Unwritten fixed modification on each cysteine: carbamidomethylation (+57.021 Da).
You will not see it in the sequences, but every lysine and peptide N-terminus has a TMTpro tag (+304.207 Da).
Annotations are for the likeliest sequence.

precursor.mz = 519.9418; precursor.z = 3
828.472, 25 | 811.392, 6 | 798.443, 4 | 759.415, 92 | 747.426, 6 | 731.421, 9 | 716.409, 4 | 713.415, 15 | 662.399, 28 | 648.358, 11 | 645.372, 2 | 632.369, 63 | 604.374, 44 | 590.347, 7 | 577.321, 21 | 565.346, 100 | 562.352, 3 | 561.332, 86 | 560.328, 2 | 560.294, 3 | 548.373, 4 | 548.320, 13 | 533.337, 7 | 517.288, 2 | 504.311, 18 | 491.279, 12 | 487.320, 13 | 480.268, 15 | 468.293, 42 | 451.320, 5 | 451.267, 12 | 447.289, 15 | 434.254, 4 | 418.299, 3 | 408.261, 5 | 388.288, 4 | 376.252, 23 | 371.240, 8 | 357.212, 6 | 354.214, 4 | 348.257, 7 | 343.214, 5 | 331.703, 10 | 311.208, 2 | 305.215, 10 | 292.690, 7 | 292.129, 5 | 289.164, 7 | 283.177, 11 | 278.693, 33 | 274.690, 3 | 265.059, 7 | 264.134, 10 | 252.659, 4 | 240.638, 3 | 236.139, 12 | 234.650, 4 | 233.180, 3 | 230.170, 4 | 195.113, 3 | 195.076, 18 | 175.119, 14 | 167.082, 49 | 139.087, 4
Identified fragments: y1 +R (175.119); y3 +PV (371.240); y4 +P (468.293); y4++ (234.650); y5 +P (565.346); y5++ (283.177); y6 +P (662.399); y6++ (331.703); b1 +A (376.252); b2 +A (447.289); b3 +G (504.311); b4 +G (561.332); b5 +A (632.369); y3-NH3 (354.214); y4-NH3 (451.267); y5-NH3 (548.320); y6-NH3 (645.372); y7-H3PO4 (731.421); y7-H2O (811.392); y8-H3PO4 (828.472); b7-H3PO4 (798.443); a1 (348.257); a4 (533.337); a5 (604.374); int PP (195.113); int PS[Phospho] (265.059); intact tag (305.215)
Best hit: AAGGAPS[Phospho]PPPPVR (prob. 99%)
Error: -0.1 ppm
Backbone bonds with an ion: 10 of 12
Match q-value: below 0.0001
Source protein: TBC1 domain family member 10B (TBC1D10B, Q4KMP7)
Stretches of unproven order: P6-S7, P11-V12

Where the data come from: Sample origin: Homo sapiens. Organoids were sonicated and digested with trypsin on S-Traps, then labelled in five TMTpro 16-plexes with a pooled reference channel. Peptides were split for high-pH reverse-phase fractionation (8 fractions) and Fe-NTA phosphopeptide enrichment (5 fractions), then analysed on an Orbitrap Fusion Lumos. The sample: material: cortical organoids. Proteins were proteolysed with trypsin. Spectra were acquired by HCD fragmentation; the instrument was Orbitrap Fusion Lumos.